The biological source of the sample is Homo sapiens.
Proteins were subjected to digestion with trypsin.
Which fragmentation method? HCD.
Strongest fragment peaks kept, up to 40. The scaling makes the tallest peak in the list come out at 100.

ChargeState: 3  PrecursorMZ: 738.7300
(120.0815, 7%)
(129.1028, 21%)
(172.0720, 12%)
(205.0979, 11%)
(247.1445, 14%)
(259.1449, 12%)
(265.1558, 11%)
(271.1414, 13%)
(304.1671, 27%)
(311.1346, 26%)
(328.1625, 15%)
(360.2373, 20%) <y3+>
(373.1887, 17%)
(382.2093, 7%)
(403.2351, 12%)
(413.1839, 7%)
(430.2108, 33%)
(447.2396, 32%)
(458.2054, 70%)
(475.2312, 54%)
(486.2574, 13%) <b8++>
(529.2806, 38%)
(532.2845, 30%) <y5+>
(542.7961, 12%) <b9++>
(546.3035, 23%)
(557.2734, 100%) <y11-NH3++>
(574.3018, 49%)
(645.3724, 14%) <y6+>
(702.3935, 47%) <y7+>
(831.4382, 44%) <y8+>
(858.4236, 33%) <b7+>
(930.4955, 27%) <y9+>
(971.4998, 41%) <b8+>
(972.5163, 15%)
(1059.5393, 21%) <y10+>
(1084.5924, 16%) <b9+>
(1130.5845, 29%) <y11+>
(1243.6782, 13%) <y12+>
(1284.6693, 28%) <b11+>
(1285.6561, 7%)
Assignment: KLEETQELLAEVQ(deam)GLGDGKR
P(correct): 99%
PTMs: deamidation on Q13; Formula: C94H160N26O35; Calculated mass: 2213.1539 Da; Precursor mass error: +6.4 ppm; Matched intensity: 48%; Bond coverage: 10 of 19; Protein match: Pleckstrin homology domain-containing family O member 1 (PLEKHO1, Q53GL0); Protein positions: 315-334; Order not fixed by the main ion series: K1-E7, G16-D17, G18-R20